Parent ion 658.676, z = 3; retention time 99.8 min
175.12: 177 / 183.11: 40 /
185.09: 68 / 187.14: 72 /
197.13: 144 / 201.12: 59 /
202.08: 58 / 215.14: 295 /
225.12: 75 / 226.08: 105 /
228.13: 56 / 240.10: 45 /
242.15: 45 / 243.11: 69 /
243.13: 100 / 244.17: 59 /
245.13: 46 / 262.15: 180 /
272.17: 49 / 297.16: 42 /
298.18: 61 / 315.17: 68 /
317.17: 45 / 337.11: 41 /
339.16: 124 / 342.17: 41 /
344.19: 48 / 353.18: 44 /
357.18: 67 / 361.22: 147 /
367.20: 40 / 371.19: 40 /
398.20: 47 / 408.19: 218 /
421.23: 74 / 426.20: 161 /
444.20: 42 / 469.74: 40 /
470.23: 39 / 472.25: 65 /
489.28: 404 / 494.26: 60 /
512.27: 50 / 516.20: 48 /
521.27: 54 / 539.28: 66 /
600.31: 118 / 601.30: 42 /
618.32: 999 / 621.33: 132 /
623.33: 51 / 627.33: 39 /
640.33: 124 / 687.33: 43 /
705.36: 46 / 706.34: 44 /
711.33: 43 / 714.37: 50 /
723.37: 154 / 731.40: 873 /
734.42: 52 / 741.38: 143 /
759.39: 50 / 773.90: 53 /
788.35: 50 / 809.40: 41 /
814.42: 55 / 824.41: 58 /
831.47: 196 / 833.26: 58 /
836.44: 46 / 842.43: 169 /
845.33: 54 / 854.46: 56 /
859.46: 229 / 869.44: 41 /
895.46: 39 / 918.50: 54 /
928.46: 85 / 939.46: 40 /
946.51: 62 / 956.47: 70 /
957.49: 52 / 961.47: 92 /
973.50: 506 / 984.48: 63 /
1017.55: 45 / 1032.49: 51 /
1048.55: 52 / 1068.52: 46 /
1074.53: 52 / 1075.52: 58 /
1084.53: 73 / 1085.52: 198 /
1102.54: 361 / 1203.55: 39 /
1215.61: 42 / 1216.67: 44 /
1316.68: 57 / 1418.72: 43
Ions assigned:
  618.32 y5
  731.40 y6
  973.50 y8
  489.28 y4
  1102.54 y9
  215.14 a2
  859.46 y7
  1085.52 y9-17
  262.15 y2
  175.12 y1
  842.43 y7-17
  426.20 b4-18
  361.22 y3
  741.38 b7-18
  640.33 b6-18
  339.16 b3-18
  600.31 y5-18
  243.13 b2
  225.12 b2-18
  421.23 y7-18^2+
  1084.53 y9-18
  956.47 y8-17
  243.11 int. NQ
  315.17 int. LNS
  357.18 b3
  539.28 b5-18
  472.25 y4-17
  984.48 b9-17
  201.12 int. SL
  202.08 int. NS
  1316.68 y11
  228.13 int. LN
  854.46 b8-18
  759.39 b7
  714.37 y6-17
  344.19 y3-17
  245.13 y2-17
  242.15 int. QL
  353.18 int. QLE-18
  1215.61 y10
  297.16 int. LNS-18
  601.30 y5-17
  444.20 b4
  371.19 int. QLE
  183.11 int. SL-18
Peptide call: ELNSLTTLENQLEQVSR - almost certain, 99%
Elemental formula: C82H140N24O32 | Share of listed intensity explained: 66% | Bond coverage: 14 of 16 | Neutral mass: 1973.006 Da | Order not fixed by the main ion series: E1-L2, L5-T6

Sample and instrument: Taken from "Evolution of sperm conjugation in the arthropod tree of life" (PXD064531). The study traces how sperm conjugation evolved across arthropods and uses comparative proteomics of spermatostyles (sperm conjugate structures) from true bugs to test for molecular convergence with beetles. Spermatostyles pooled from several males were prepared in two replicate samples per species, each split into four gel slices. Sample details: organism: Cuerna striata; material: spermatostyles (pooled from several males); extract: SDS-PAGE gel slice, in-gel tryptic digest; fraction: gel slice 2. The proteins were cleaved with trypsin. Spectrometer: Orbitrap Fusion Lumos.